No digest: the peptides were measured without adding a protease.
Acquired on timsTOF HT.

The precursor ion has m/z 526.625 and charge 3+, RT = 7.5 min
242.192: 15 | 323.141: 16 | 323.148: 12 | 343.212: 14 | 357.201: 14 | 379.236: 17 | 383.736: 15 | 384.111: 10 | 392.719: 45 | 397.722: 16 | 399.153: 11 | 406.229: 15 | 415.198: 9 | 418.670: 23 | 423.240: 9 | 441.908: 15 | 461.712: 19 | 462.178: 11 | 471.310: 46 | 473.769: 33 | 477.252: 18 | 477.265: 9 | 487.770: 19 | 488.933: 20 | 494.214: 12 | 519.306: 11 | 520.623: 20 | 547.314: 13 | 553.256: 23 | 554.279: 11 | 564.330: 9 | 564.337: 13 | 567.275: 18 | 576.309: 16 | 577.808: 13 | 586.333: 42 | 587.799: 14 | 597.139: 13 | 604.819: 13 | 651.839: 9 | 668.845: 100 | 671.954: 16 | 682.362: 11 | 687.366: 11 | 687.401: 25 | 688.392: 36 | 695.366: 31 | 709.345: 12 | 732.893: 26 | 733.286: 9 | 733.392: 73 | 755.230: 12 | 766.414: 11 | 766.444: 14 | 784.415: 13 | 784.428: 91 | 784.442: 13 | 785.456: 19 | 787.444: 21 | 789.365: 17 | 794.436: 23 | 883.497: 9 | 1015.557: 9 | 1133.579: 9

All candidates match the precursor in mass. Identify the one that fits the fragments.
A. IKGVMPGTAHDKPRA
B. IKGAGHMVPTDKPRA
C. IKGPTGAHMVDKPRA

Answer B: IKGAGHMVPTDKPRA. Ion types: b and y; matched: 10 for A, 16 for B and 7 for C.

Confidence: 99%
Peaks accounted for:
y13(2+): 668.85
y7: 784.43
y4: 471.31
y7(2+): 392.72
y5: 586.33
b7: 695.37
y14(2+): 732.89
b8: 794.44
p-18(3+): 520.62
y14(3+): 488.93
b10-18(2+): 487.77
y10(2+): 576.31
b8(2+): 397.72
y3: 343.21
a8: 766.44
y11(2+): 604.82
GAGH internal: 323.15
b11(2+): 554.28
y7-18: 766.41
y6: 687.37
y8: 883.50
y10-18: 1133.58
b6: 564.33